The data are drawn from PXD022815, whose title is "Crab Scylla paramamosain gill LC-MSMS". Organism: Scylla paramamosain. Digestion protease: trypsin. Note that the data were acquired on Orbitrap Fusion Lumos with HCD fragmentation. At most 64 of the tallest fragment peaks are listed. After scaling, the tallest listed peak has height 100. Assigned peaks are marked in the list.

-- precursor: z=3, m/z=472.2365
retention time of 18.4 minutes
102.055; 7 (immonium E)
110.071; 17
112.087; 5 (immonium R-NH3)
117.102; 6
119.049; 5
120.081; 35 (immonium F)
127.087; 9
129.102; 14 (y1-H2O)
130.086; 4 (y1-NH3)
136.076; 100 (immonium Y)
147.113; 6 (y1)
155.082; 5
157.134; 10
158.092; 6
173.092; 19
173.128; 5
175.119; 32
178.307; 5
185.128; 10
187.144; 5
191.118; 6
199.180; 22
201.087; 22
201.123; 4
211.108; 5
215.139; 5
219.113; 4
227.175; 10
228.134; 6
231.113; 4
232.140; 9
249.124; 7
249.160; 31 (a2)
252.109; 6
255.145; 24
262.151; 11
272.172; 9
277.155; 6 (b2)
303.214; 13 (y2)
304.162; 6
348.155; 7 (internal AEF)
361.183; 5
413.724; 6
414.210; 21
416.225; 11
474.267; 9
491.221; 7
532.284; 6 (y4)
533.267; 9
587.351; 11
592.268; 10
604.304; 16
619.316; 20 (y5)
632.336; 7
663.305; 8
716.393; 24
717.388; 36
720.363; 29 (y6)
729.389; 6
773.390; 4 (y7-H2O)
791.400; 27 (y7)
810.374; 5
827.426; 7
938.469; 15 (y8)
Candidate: YLAEFATSNDRK, 0.99
Formula: C62H95N17O21
Precursor error: -0.8 ppm
Backbone bonds with an ion: 8 of 11
Source protein: 14-3-3 protein epsilon (O3P69_009845, A0AAW0SNI1)
Position in protein: 218-229